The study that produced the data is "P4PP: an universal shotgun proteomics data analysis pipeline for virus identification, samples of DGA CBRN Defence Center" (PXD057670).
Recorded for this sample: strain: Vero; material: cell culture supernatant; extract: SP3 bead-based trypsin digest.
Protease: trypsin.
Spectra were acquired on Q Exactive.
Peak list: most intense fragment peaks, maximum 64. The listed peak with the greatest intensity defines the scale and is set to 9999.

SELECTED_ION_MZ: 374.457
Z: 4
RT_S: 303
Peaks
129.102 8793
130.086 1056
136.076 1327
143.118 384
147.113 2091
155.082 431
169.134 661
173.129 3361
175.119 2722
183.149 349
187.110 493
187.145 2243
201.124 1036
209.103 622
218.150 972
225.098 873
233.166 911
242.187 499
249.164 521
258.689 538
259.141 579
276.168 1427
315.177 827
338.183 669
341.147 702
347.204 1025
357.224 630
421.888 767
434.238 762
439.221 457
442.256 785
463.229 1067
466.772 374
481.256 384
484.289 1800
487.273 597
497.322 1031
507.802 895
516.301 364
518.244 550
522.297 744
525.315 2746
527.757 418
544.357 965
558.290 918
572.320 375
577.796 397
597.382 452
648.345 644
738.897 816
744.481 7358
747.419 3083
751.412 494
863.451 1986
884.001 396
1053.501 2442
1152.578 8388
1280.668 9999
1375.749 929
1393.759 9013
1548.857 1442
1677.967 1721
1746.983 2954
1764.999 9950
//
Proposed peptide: TLKVQGRDYSATR, probability 0.99
Modifications: none
Chemical formula: C63H107N21O21
Monoisotopic mass: 1493.7950 Da
Explained intensity: 37%
Protein match: Inter-alpha-trypsin inhibitor heavy chain H4 (ITIH4, Q3T052)
Residues: 882-894
Measured neutral mass: 1493.799 Da
Order not shown by the fragments: G6-Y9
Annotated peaks: 1280.668: y11, 1393.759: y12, 1152.578: y10, 175.119: y1, 1053.501: y9, 187.145: a2, 276.168: y2, 136.076: imm Y, 463.229: y8++, 347.204: y3, 1375.749: y12-H2O, 434.238: y4, 259.141: y2-NH3